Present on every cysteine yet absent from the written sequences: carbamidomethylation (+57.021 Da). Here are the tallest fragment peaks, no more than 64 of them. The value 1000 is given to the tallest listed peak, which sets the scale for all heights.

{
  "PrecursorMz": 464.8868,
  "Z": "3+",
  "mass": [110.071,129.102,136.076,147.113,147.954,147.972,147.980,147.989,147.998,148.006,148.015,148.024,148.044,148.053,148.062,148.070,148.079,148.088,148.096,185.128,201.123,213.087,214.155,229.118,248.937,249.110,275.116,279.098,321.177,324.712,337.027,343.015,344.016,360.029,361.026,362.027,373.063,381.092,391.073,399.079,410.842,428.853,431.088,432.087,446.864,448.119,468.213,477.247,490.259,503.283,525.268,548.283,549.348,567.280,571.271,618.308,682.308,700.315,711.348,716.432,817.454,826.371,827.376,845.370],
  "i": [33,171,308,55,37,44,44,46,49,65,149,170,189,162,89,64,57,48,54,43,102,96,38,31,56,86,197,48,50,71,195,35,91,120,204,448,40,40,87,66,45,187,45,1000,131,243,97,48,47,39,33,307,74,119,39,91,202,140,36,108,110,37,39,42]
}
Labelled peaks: y1 +K 147.11, y3 +SS 321.18, y4 +M(+15.99) 468.21, y5 +V 567.28, y6 +D 682.31, y7 +Y 845.37, b5 477.25, b6 +A 548.28, b7 +Y 711.35, b8 +D 826.37, y1-H2O 129.10, y5-CH4SO 503.28, y6-CH4SO 618.31, imm. Y 136.08, b8 13C 827.38
Interpretation: KAYGGAYDVM(+15.99)SSK
Reliability: very strong, 99%
Competing matches: none
Mods: oxidation on M10 | Theoretical neutral mass: 1391.6391 Da | Error: -0.4 ppm | Share of listed intensity explained: 23% | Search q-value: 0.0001 | Source protein: Propionyl-CoA carboxylase beta chain, mitochondrial (PCCB, P05166) | Residues: 433-445 | Species: Homo sapiens | Observed mass: 1391.639 Da | Residues the ladder does not order: K1-G5

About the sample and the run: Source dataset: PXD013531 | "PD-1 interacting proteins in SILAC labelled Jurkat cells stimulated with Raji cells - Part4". organism=Homo sapiens. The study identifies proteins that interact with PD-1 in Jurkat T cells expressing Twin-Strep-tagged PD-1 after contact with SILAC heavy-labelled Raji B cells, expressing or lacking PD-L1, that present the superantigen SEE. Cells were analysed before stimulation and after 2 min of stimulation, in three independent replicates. The sample: strain: Jurkat T cells with heavy-labelled Raji B cells; material: PD-1-OST affinity-purified complexes from cell lysate; extract: Strep-Tactin affinity purification. Cleaved with trypsin. Data acquired on Orbitrap Fusion Lumos. Processing: isotope clusters collapsed and converted to charge 1; other peaks left as measured.